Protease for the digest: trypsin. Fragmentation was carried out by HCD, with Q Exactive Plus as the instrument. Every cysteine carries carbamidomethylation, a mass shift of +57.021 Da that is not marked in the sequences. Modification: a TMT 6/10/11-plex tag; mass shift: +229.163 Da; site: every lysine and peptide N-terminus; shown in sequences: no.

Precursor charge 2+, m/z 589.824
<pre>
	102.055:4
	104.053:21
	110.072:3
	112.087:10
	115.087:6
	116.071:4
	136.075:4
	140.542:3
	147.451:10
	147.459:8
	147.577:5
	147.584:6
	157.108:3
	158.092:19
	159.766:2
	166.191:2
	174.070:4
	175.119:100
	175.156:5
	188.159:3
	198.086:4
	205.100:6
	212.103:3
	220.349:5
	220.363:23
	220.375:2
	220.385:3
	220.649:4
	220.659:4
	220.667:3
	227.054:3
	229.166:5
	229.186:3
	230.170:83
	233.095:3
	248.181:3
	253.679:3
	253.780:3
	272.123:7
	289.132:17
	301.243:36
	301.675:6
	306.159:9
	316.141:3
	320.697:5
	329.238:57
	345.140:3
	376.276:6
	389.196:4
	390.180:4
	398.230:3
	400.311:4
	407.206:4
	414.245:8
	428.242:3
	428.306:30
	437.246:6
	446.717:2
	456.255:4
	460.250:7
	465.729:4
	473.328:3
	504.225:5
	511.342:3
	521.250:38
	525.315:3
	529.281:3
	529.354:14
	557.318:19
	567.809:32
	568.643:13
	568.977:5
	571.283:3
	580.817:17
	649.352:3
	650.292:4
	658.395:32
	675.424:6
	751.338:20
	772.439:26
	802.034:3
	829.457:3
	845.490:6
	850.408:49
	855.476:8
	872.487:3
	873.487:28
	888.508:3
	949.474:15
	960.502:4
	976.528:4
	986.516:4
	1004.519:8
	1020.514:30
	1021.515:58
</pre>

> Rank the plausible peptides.
VVTENTMR [0.99]

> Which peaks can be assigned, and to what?
y1 +R at 175.119, y2 +M at 306.159, y3 +T at 407.206, y4 +N at 521.250, y5 +E at 650.292, y6 +T at 751.338, y7 +V at 850.408, b1 +V at 329.238, b2 +V at 428.306, b3 +T at 529.354, b4 +E at 658.395, b5 +N at 772.439, b6 +T at 873.487, b7 +M at 1004.519, y1-H2O at 157.108, y1-NH3 at 158.092, y2-NH3 at 289.132, y3-H2O at 389.196, y3-NH3 at 390.180, y4-NH3 at 504.225, b3-H2O at 511.342, b6-H2O at 855.476, b7-H2O at 986.516, a1 at 301.243, a2 at 400.311, a6 at 845.490, a7 at 976.528, prec-H2O^2 at 580.817, TM-CO internal at 205.100, TM internal at 233.095, TEN internal at 345.140, Imm-E at 102.055, Imm-M at 104.053, Imm-R-NH3 at 112.087, intact tag at 230.170

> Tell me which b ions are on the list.
b1, b2, b3, b4, b5, b6 and b7.

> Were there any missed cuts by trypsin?
No missed sites.